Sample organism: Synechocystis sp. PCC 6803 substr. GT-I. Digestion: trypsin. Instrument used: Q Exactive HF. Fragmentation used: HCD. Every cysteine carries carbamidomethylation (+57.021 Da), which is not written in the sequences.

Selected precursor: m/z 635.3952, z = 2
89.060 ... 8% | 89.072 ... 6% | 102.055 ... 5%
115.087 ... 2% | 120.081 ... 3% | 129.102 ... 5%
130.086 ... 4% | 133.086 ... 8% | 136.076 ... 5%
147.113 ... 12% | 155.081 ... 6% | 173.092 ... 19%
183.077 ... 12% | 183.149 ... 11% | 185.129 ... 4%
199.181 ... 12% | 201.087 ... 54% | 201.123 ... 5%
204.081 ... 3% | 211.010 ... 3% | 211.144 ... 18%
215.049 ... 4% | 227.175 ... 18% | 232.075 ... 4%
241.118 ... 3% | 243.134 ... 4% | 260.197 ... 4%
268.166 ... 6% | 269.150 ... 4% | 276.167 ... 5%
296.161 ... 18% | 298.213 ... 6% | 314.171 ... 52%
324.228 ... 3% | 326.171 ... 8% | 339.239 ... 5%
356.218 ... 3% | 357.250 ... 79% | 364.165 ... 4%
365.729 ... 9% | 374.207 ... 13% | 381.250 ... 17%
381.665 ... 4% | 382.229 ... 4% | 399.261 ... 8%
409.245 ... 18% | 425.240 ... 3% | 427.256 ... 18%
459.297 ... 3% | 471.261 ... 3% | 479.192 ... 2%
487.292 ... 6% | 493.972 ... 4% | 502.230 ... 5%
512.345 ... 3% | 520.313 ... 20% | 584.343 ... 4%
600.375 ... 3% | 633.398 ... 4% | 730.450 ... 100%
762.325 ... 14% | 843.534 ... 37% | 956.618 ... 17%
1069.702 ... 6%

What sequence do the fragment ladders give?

Precursor m/z 635.3952 at 2+ works out to 1268.776 Da neutral mass.

In the y series, reading runs from the C-terminus and begins at water plus a proton (19.018):
y1 147.113: +128.095 = K
y2 260.197: +113.084 = L/I
y3 357.250: +97.053 = P
y4 520.313: +163.063 = Y
y5 633.398: +113.085 = L/I
y6 730.450: +97.052 = P
y7 843.534: +113.084 = L/I
y8 956.618: +113.084 = L/I
y9 1069.702: +113.084 = L/I
Going from the last y ion to the whole peptide (MH+): 200.08 = a gap (could be A + E, in either order)

From the N-terminus, the b series, with one proton (1.007) as its origin:
b2 201.087: +200.080 = a gap (could be A + E, in either order)
b3 314.171: +113.084 = L/I
b4 427.256: +113.085 = L/I

What the steps support is <gap 200.080>LLLPLYPLK; they leave the rest open. Each L may be isoleucine.

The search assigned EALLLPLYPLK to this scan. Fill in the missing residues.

EA accounts for the 200.080 gap (calc. 200.080).
The whole peptide comes to 1268.774 Da, against 1268.776 measured.

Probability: 99%
Peak identities:
a(1)+	102.06
y(1)-H2O+	129.10
y(1)-NH3+	130.09
immonium Y	136.08
y(1)+	147.11
a(2)+	173.09
b(2)-H2O+	183.08
int. LP-CO	183.15
int. AL	185.13
int. LL-CO	199.18
b(2)+	201.09
int. LP	211.14
int. LL	227.18
y(2)+	260.20
b(3)-H2O+	296.16
int. ALL	298.21
b(3)+	314.17
int. LLP	324.23
y(3)-H2O+	339.24
y(3)+	357.25
y(6)++	365.73
int. PLY	374.21
a(4)+	399.26
b(4)-H2O+	409.25
b(4)+	427.26
int. PLYP	471.26
int. LPLY	487.29
y(4)+	520.31
int. PLYPL	584.34
y(5)+	633.40
y(6)+	730.45
y(7)+	843.53
y(8)+	956.62
y(9)+	1069.70